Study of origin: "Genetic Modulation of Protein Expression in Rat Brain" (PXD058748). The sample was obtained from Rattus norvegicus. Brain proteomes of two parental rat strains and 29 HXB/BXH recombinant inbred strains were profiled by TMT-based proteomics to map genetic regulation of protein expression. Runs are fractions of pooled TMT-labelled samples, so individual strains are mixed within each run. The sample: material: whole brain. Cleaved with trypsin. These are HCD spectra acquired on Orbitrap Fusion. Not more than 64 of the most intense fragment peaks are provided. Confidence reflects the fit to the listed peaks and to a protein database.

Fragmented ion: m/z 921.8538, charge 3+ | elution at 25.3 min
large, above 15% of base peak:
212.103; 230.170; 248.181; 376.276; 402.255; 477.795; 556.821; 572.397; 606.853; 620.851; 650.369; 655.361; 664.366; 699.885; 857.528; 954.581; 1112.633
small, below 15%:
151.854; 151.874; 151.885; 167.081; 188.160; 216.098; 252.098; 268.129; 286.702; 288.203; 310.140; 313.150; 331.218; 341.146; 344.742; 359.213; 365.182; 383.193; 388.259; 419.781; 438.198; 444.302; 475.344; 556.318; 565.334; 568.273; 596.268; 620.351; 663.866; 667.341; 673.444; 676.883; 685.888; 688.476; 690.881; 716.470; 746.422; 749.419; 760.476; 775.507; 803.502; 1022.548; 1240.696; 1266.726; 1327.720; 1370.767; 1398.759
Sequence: [+229.1629]-EK[+229.1629]SPPDQSAVPNTPPSTPVK[+229.1629] 99%
Precursor mass error: -1.0 ppm | Species: Rattus norvegicus | Stretches of unproven order: P4-D6, P11-T13
Identified fragments:
y1: 376.276
y2: 475.344
y3: 572.397
y3^2: 286.702
y4: 673.444
y5: 760.476
y6: 857.528
y7: 954.581
y7^2: 477.795
y10: 1266.726
b1: 359.213
b2: 716.470
b3: 803.502
b3^2: 402.255
b6: 1112.633
b6^2: 556.821
b7: 1240.696
b7^2: 620.851
b8: 1327.720
b8^2: 664.366
b9: 1398.759
b9^2: 699.885
b10^2: 749.419
b8-H2O^2: 655.361
b9-H2O^2: 690.881
a1: 331.218
a2: 688.476
a3: 775.507
a9: 1370.767
internal-PN: 212.103
internal-QS: 216.098
internal-PPD: 310.140
internal-PNT: 313.150
internal-PDQ: 341.146
internal-TPPS: 383.193
internal-PPDQ: 438.198
internal-PPDQSA: 596.268
intact tag: 230.170